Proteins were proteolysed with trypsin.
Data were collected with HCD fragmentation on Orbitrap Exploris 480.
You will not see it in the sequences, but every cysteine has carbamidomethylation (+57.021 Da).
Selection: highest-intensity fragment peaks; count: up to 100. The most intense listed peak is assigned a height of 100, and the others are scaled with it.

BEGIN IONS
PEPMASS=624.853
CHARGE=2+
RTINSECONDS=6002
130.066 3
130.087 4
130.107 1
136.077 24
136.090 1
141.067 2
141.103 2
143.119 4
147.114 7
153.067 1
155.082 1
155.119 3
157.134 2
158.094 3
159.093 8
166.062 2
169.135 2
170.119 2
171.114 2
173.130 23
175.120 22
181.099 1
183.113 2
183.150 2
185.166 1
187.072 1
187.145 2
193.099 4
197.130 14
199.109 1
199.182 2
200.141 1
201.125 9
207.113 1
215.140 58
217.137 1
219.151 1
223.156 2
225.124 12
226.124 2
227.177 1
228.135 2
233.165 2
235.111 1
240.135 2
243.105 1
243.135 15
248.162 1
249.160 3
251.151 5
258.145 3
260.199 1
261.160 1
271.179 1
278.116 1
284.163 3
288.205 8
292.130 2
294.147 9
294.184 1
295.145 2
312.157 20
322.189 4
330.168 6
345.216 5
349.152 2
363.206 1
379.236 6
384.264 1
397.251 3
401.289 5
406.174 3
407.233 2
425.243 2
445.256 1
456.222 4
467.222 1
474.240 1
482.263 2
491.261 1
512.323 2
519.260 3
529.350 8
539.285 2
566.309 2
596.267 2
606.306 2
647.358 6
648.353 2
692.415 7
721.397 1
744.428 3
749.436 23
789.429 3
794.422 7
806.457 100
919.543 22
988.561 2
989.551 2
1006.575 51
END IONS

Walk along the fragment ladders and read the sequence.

Given a precursor m/z of 624.853 and a charge of 2+, the neutral mass equals 1247.691 Da.

From the C-terminus, the y series, with water plus one proton (19.018) as its origin:
y1 175.120: +156.102 = R
y2 288.205: +113.085 = L/I
y3 401.289: +113.084 = L/I
y4 529.350: +128.061 = Q
y5 692.415: +163.065 = Y
y6 749.436: +57.021 = G
y7 806.457: +57.021 = G
y8 919.543: +113.086 = L/I
y9 1006.575: +87.032 = S
Gap between the last y ion and the whole peptide (MH+): 242.12 = a gap consistent with E + L/I, or K + N

b ladder (N-terminus first), start = proton (1.007):
b2 243.135: +242.128 = a gap consistent with E + L/I, or K + N
b3 330.168: +87.033 = S

Together the steps give [242.128]SLGGYQLLR, with each open stretch written as its mass. I and L are not distinguished.

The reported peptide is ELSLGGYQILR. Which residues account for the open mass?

242.128 Da is EL, whose residues add up to 242.127.
Total: 1247.687 Da calculated, 1247.691 Da from the precursor.

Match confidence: confident, 99%
Ion assignments: 136.077 [imm Y]; 143.119 [int. LG-CO]; 158.094 [y1-NH3+]; 171.114 [int. LG]; 173.130 [int. LS-CO]; 175.120 [y1+]; 183.113 [int. LS-H2O]; 199.182 [int. IL-CO]; 201.125 [int. LS]; 215.140 [a2+]; 225.124 [b2-H2O+]; 227.177 [int. IL]; 228.135 [int. LGG]; 240.135 [int. SLG-H2O]; 243.135 [b2+]; 258.145 [int. SLG]; 271.179 [y2-NH3+]; 278.116 [int. GGY]; 288.205 [y2+]; 292.130 [int. YQ]; 312.157 [b3-H2O+]; 330.168 [b3+]; 349.152 [int. GYQ]; 384.264 [y3-NH3+]; 401.289 [y3+]; 406.174 [int. GGYQ]; 425.243 [b4-H2O+]; 482.263 [b5-H2O+]; 512.323 [y4-NH3+]; 529.350 [y4+]; 539.285 [b6-H2O+]; 692.415 [y5+]; 749.436 [y6+]; 789.429 [y7-NH3+]; 806.457 [y7+]; 919.543 [y8+]; 988.561 [y9-H2O+]; 989.551 [y9-NH3+]; 1006.575 [y9+]